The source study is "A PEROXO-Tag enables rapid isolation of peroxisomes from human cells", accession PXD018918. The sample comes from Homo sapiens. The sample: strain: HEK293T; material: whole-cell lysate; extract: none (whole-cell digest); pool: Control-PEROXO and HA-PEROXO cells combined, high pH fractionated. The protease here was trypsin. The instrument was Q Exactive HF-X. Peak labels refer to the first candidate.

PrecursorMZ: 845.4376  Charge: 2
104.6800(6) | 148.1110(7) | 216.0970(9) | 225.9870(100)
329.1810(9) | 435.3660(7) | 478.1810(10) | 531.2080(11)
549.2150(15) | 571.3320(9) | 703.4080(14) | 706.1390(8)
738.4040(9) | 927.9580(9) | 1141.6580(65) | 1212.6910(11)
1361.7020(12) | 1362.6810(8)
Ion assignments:
y10 1141.6580
b5 549.2150
y6 703.4080
b5-H2O 531.2080
y11 1212.6910
b4 478.1810
y10++ 571.3320
b2 216.0970
b3 329.1810
Top candidate: NTLC(mmts)APEVISLINTR
Chance of being right: 90%
Mass error: +1.0 ppm
Intensity explained: 48%
Cleavages seen: 5 of 14
Neutral mass: 1688.861 Da
Order not fixed by the main ion series: N1-T2, P6-I9, S10-R15